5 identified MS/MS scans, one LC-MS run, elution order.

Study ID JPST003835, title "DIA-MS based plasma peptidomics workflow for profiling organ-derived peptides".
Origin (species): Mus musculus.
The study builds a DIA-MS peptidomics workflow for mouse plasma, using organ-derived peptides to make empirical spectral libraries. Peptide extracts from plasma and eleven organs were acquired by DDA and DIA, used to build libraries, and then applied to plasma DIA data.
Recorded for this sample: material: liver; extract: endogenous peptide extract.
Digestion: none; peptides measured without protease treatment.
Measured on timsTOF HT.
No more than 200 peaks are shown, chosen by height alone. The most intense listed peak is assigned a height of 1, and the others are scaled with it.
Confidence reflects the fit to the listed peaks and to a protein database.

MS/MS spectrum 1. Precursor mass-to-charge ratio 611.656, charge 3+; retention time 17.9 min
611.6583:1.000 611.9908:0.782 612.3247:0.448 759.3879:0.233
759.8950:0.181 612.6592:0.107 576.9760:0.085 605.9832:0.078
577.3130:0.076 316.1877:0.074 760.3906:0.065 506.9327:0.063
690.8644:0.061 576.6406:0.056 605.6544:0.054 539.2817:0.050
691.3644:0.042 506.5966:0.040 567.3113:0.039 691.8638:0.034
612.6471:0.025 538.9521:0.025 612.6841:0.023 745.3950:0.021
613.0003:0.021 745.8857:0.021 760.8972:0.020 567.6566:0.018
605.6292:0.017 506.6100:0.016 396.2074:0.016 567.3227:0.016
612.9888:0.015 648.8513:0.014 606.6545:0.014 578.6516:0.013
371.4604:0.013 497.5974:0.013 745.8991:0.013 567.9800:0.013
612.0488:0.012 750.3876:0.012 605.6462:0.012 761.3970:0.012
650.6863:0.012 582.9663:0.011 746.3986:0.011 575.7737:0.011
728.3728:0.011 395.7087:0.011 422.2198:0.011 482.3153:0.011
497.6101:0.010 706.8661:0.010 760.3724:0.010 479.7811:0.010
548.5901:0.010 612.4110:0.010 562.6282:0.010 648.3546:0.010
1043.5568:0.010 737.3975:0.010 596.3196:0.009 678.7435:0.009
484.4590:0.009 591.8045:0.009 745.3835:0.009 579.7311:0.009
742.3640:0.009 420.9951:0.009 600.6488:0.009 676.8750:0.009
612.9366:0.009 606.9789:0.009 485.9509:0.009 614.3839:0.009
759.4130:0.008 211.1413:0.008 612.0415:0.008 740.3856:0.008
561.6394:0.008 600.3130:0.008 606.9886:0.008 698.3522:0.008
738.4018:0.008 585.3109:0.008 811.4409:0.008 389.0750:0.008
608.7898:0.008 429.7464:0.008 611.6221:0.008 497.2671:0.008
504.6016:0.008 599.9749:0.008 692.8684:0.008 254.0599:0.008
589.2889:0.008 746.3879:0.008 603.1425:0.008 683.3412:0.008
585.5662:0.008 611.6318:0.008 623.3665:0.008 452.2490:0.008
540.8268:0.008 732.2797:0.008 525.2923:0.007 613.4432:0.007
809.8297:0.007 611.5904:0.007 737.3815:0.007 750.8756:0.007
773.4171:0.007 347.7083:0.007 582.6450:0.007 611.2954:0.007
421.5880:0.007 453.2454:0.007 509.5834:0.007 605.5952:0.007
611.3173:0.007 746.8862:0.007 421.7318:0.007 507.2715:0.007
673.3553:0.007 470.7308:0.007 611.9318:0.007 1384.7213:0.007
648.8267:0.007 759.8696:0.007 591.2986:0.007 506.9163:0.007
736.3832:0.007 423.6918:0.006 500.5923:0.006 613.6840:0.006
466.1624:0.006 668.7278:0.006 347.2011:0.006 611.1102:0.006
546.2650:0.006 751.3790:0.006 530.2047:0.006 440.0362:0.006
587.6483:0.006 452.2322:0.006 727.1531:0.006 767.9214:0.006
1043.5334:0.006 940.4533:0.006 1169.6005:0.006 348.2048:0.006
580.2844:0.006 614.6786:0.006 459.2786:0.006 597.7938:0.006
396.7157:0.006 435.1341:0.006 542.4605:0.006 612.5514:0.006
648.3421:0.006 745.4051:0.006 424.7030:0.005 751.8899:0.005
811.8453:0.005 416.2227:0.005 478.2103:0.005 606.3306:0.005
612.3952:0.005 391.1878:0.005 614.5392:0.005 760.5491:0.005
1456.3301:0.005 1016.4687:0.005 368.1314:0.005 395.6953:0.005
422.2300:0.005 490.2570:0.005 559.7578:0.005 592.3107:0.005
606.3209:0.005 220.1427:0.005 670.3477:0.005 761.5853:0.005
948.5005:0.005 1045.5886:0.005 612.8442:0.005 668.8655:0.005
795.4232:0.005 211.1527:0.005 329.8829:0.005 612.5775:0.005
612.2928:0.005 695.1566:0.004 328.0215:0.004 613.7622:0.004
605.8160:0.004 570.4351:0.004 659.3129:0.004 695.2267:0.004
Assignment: QHRRPDLYGSLGHPLS
Confidence: strong
Formula: C80H125N27O23
Calculated mass: 1831.9442 Da
Intensity explained: 54%
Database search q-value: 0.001
Measured neutral mass: 1831.946 Da
Assignments: 316.1877 y3 | 348.2048 internal HPL | 395.7087 b6++ | 422.2198 b3 | 452.2490 b7++ | 453.2454 y4 | 525.2923 internal RRPD | 605.6544 precursor-H2O+++ | 605.8160 b10++ | 605.9832 precursor-NH3+++ | 606.3209 precursor-NH3+++ iso1 | 611.6583 precursor+++ | 611.9908 precursor+++ iso1 | 690.8644 b12++ | 691.3644 b12++ iso1 | 691.8638 b12++ iso2 | 750.3876 b13-H2O++ | 750.8756 b13-NH3++ | 751.3790 b13-NH3++ iso1 | 759.3879 b13++ | 759.8950 b13++ iso1 | 760.3906 b13++ iso2 | 760.8972 b13++ iso3 | 1043.5568 y10

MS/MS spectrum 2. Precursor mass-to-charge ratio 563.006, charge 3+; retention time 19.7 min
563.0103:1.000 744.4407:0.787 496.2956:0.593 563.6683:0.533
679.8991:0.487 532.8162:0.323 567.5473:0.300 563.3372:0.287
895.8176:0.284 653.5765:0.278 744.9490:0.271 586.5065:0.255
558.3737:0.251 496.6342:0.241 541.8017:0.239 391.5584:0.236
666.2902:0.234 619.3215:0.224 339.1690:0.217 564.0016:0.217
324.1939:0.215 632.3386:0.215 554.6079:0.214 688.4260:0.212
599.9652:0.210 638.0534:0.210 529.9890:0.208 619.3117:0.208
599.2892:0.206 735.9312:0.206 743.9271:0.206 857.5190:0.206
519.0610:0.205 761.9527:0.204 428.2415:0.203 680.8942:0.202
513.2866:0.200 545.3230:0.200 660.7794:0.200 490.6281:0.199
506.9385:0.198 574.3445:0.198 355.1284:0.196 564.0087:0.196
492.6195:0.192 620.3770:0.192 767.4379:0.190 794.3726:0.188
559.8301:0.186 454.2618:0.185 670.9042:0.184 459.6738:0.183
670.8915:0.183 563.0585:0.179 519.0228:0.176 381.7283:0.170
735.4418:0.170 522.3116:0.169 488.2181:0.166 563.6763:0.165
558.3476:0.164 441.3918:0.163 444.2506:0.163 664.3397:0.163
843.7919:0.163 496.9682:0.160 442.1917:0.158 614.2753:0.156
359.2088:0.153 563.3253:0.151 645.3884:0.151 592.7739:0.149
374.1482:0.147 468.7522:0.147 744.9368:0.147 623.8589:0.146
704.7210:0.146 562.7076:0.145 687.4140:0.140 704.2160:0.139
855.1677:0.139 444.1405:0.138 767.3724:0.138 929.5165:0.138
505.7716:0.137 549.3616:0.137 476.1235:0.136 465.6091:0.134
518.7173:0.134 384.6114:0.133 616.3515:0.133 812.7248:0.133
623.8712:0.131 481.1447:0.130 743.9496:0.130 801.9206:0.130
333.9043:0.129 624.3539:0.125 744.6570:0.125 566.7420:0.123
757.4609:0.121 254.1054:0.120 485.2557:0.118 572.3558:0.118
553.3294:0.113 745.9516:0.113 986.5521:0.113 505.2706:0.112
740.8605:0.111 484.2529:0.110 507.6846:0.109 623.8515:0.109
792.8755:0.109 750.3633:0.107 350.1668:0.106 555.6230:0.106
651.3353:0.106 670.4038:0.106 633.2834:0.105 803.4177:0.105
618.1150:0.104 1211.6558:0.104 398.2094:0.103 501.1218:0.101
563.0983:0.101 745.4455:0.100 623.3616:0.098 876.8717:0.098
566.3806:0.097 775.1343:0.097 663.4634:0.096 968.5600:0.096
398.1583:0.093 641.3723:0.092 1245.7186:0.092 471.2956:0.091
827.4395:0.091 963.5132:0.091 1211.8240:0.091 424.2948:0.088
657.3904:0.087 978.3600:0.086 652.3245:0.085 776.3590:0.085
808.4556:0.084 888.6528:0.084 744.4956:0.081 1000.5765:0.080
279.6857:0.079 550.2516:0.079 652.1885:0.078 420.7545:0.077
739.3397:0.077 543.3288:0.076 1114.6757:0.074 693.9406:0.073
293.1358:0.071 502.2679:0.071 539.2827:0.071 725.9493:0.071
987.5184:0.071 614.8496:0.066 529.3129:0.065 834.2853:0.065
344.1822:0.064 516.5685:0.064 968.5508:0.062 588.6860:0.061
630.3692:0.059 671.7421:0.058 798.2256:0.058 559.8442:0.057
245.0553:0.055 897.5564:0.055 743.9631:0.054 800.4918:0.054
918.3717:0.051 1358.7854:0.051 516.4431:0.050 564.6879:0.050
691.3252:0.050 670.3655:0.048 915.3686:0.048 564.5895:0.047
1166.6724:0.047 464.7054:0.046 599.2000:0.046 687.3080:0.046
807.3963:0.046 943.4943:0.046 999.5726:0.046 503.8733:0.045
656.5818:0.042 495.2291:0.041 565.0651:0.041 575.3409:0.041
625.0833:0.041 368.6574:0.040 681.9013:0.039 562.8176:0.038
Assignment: TVKLMKEGLEAARLK
Confidence: strong
Formula: C74H135N21O21S
Calculated mass: 1685.9862 Da
Intensity explained: 14%
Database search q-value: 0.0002
Measured neutral mass: 1685.996 Da
Assignments: 279.6857 y5++ | 420.7545 y8-NH3++ | 424.2948 b4-H2O | 444.2506 b8++ | 496.2956 y13+++ | 496.6342 y13+++ iso1 | 496.9682 y13+++ iso2 | 558.3737 y5 | 614.8496 y11-NH3++ | 623.3616 y11++ | 623.8589 y11++ iso1 | 670.8915 y12-H2O++ | 679.8991 y12++ | 687.4140 y6 | 735.4418 y13-NH3++ | 743.9496 y13++ | 761.9527 b14-H2O++ | 800.4918 y7 | 857.5190 y8 | 968.5508 y9-H2O | 986.5521 y9 | 1000.5765 b9 | 1114.6757 y10 | 1245.7186 y11 | 1358.7854 y12

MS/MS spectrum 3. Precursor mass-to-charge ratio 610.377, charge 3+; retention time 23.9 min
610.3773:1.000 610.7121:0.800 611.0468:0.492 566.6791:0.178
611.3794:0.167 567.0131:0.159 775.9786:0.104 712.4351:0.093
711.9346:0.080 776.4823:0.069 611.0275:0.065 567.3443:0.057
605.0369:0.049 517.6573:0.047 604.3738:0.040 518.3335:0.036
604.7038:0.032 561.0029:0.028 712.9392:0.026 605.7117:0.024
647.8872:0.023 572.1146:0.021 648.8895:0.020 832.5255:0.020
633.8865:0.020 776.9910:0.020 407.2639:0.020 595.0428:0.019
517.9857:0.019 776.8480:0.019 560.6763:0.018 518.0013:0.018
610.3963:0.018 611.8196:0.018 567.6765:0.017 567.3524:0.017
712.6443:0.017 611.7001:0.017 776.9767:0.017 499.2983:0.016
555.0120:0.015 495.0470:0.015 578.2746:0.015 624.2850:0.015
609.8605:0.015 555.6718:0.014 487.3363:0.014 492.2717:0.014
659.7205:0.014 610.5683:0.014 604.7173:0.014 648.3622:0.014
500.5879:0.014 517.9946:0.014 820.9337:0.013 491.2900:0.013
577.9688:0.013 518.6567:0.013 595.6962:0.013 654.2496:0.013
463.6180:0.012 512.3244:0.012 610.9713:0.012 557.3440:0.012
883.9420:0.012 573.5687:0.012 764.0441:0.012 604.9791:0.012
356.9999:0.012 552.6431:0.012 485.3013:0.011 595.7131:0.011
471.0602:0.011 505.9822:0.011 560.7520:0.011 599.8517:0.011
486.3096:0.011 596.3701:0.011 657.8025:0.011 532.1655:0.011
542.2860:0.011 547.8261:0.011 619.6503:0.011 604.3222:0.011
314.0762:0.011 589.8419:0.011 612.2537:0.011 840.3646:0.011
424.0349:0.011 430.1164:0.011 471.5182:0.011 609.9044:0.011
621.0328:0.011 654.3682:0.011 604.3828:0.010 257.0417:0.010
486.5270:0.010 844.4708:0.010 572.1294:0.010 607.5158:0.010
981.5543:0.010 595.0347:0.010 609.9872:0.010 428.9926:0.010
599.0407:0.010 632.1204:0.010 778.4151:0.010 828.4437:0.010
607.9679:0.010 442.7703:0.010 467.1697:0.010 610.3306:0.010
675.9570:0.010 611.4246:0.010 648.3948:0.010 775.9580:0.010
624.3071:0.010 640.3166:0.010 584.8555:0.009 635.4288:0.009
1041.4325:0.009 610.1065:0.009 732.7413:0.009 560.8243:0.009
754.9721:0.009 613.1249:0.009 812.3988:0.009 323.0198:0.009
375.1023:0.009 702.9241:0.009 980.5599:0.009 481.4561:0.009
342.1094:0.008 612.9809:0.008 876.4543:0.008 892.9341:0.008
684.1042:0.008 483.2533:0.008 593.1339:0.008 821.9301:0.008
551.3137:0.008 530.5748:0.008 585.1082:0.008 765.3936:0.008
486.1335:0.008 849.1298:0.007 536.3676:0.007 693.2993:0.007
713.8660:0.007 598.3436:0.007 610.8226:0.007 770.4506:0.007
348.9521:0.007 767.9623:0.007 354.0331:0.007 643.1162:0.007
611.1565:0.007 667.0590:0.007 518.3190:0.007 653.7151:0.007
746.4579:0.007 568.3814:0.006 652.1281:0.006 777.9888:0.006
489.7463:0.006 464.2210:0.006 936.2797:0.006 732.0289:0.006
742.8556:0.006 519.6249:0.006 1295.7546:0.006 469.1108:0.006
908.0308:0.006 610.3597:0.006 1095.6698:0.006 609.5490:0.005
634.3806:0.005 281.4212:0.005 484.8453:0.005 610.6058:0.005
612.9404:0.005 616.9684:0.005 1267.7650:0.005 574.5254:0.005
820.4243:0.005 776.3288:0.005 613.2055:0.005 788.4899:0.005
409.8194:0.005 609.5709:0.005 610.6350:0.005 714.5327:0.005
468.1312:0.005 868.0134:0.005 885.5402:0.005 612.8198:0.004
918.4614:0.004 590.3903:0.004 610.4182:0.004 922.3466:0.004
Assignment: ALRSRVSNLPTVKKFL
Confidence: strong
Formula: C83H145N25O21
Calculated mass: 1828.1047 Da
Intensity explained: 31%
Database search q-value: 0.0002
Measured neutral mass: 1828.109 Da
Assignments: 407.2639 y3 | 499.2983 b9++ | 518.3335 y4-NH3 | 547.8261 b10++ | 589.8419 b11-NH3++ | 598.3436 b11++ | 604.3738 precursor-H2O+++ | 604.7038 precursor-H2O+++ iso1 | 605.0369 precursor-H2O+++ iso2 | 610.3773 precursor+++ | 647.8872 b12++ | 648.3948 b12++ iso1 | 702.9241 b13-H2O++ | 711.9346 b13++ | 712.4351 b13++ iso1 | 712.9392 b13++ iso2 | 770.4506 b7 | 775.9786 b14++ | 776.4823 b14++ iso1 | 776.9910 b14++ iso2 | 832.5255 y7 | 980.5599 b9-NH3

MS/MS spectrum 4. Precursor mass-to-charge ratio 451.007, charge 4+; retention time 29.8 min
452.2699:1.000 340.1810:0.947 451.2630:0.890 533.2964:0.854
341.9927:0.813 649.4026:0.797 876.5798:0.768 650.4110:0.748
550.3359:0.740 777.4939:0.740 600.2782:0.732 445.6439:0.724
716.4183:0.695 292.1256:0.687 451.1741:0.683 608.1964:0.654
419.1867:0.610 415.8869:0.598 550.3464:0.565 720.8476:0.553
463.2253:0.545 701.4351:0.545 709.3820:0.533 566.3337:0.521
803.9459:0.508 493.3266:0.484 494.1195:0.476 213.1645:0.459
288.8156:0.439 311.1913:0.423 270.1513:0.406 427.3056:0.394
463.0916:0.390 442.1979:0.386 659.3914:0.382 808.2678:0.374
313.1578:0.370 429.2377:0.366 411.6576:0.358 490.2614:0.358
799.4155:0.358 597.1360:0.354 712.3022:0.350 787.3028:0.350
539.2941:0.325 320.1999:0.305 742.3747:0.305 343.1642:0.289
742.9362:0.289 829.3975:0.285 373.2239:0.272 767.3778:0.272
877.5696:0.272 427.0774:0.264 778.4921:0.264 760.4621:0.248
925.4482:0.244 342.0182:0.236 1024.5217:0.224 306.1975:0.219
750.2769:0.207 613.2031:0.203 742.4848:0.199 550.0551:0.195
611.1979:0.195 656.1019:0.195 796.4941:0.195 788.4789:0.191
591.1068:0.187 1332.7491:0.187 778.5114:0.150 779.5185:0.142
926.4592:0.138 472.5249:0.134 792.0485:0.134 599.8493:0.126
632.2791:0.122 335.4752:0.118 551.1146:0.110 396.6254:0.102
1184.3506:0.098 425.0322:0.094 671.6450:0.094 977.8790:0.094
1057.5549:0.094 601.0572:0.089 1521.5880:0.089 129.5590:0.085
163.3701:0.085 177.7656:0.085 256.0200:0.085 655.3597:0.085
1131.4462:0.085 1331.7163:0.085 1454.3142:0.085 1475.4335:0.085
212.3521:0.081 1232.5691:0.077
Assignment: PPKFDPNEVKVVYLR
Confidence: strong
Formula: C85H133N21O22
Calculated mass: 1799.9934 Da
Intensity explained: 16%
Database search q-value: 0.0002
Measured neutral mass: 1799.999 Da
Assignments: 463.2253 b8++ | 550.3359 y4 | 599.8493 y10-H2O++ | 649.4026 y5 | 760.4621 y6-NH3 | 777.4939 y6 | 778.4921 y6 iso1 | 803.9459 y13++ | 876.5798 y7 | 925.4482 b8 | 926.4592 b8 iso1 | 1024.5217 b9 | 1331.7163 y11 | 1332.7491 b12-H2O

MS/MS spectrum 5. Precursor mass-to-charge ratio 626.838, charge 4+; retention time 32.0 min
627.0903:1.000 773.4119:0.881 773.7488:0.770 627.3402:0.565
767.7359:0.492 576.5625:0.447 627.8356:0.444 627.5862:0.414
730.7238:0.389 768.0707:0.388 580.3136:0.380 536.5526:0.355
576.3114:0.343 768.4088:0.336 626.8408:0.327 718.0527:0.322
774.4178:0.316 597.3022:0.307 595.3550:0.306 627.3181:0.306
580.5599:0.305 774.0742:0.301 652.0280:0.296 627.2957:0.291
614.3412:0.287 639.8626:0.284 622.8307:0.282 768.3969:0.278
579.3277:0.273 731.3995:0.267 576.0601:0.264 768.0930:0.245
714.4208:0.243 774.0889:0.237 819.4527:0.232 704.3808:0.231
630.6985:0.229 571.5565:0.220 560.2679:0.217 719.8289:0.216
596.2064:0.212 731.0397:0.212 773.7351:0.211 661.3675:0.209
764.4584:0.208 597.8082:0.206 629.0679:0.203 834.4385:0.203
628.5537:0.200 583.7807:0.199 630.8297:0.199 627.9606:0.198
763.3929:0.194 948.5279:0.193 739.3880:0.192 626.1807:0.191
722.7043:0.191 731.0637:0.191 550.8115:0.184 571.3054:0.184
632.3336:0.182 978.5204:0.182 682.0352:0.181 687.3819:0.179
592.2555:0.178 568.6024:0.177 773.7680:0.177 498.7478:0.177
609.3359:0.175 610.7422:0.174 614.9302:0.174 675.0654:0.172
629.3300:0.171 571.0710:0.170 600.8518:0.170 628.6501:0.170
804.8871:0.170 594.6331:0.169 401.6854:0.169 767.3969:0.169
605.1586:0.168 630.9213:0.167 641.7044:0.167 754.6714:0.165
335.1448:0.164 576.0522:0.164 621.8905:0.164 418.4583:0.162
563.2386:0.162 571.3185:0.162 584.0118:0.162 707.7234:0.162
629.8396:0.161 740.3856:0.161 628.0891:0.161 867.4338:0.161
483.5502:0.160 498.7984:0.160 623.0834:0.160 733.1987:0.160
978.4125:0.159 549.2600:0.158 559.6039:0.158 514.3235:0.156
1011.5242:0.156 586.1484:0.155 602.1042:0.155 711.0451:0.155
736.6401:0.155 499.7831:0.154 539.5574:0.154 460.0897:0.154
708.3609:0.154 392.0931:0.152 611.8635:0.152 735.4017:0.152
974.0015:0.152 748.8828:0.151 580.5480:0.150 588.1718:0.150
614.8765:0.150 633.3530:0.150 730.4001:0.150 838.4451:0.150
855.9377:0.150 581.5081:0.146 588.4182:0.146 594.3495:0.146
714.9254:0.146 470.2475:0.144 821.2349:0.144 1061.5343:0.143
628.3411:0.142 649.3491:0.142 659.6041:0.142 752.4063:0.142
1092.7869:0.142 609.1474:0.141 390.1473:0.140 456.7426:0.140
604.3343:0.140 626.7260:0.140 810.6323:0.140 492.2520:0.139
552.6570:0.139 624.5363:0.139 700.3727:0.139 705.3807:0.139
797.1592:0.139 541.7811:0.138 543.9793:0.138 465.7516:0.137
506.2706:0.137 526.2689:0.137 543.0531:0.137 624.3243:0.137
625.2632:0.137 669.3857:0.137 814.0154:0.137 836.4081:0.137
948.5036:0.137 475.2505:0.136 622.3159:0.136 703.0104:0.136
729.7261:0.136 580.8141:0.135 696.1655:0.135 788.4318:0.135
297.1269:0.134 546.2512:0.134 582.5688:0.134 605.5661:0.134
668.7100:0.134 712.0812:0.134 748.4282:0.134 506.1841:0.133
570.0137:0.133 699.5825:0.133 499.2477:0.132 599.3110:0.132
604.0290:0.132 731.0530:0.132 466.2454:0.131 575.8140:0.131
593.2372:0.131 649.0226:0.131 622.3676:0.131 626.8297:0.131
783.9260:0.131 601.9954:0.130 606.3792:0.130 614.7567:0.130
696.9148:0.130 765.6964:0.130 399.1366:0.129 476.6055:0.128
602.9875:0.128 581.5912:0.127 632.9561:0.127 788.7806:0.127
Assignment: SVQASVKHPYEVAIKEEAKLFM
Confidence: strong
Formula: C114H182N28O33S
Calculated mass: 2503.3145 Da
Intensity explained: 15%
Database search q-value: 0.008
Measured neutral mass: 2503.323 Da
Assignments: 297.1269 y2 | 466.2454 b13+++ | 580.3136 y20++++ | 580.5599 y20++++ iso1 | 580.8141 y20++++ iso2 | 609.3359 y5 | 639.8626 y11++ | 704.3808 y12++ | 730.7238 y19+++ | 731.0530 y19+++ iso1 | 731.0637 y19+++ iso1 | 731.3995 y19+++ iso2 | 773.4119 y20+++ | 773.7488 y20+++ iso1 | 774.0889 y20+++ iso2 | 774.4178 y20+++ iso3 | 819.4527 b15++ | 834.4385 y14++ | 867.4338 y7 | 948.5036 b17++